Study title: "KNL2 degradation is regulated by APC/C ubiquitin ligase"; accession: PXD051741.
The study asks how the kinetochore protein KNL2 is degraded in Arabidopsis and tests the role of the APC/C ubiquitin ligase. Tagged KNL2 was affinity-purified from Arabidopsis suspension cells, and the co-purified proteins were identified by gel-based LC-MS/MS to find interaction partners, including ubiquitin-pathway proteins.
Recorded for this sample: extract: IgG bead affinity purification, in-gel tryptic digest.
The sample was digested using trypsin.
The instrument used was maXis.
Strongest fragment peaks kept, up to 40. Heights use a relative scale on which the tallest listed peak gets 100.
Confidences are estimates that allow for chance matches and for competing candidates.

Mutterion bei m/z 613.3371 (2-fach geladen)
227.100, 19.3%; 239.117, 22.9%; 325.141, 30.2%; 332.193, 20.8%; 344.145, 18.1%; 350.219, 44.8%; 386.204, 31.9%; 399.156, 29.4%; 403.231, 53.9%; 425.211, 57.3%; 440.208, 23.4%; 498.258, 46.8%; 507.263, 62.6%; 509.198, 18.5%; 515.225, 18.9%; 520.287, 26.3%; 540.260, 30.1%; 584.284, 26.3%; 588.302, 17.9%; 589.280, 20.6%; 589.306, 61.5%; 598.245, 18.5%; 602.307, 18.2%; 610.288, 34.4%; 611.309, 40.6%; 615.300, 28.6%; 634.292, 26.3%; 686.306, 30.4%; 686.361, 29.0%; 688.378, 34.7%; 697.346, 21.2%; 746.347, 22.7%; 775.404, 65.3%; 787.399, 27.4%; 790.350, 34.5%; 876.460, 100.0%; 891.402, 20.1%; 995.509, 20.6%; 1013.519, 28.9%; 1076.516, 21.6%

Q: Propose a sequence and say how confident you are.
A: VIHTSVWAGQK [99%]

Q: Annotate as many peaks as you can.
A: 239.117 int HT; 332.193 y3; 350.219 b3; 386.204 y4-NH3; 403.231 y4; 498.258 y9-H2O^2+; 507.263 y9^2+; 520.287 b5-H2O; 589.306 y5; 688.378 y6; 775.404 y7; 876.460 y8; 995.509 y9-H2O; 1013.519 y9

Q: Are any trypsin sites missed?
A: Missed sites: 0.